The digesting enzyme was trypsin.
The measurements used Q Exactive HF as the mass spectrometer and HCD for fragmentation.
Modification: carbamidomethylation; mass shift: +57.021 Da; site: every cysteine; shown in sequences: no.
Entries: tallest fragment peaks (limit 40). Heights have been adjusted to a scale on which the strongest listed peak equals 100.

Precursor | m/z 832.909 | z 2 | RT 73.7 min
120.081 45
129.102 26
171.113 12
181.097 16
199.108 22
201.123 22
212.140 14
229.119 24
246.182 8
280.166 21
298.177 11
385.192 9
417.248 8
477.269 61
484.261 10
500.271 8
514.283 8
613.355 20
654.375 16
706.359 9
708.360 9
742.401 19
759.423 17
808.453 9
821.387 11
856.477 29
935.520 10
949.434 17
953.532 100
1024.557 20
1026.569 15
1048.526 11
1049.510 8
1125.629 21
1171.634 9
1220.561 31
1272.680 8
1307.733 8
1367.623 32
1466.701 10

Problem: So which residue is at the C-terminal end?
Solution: Arginine, written R.

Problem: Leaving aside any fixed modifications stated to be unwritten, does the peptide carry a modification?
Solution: No.

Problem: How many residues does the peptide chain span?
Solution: It has 15 residues.

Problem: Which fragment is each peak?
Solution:
* 120.081 = immonium F
* 1367.623 = y12
* 1220.561 = y11
* 199.108 = b2
* 280.166 = b3-H2O
* 949.434 = y8
* 181.097 = b2-H2O
* 171.113 = a2
* 298.177 = b3
* 821.387 = y7
* 1048.526 = y9
* 484.261 = b5-H2O
* 1466.701 = y13
* 706.359 = y6

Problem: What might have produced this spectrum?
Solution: PTVFGDVQDDMTIAR
Certainty: 90%
Next best: nothing close

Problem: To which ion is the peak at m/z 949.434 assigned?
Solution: The annotation at m/z 949.434 is y8, which stands for the last 8 residues (QDDMTIAR), charge 1+.